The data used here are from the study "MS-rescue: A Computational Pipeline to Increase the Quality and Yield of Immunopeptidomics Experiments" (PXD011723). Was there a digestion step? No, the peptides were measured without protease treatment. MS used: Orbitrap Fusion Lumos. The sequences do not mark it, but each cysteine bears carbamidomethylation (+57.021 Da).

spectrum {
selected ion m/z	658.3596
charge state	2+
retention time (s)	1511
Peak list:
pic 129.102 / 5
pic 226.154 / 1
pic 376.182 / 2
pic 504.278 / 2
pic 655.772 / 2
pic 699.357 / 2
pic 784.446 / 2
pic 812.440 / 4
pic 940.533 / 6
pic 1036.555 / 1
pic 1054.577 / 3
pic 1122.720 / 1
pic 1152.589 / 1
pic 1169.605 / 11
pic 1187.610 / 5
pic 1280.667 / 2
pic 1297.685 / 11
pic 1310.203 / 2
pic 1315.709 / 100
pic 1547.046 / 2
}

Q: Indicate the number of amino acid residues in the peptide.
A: 10 residues in total.

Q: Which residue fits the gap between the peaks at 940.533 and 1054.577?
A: The separation is 114.044, consistent with asparagine (N) at residue mass 114.043.

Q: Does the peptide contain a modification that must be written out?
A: No.

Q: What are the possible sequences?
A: RLYEHIKNDK - confident

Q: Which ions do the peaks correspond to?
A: 376.182 = y3; 504.278 = y4; 699.357 = b5; 812.440 = b6; 940.533 = b7; 1054.577 = b8; 1169.605 = b9; 129.102 = y1-H2O; 784.446 = a6; 1315.709 = prec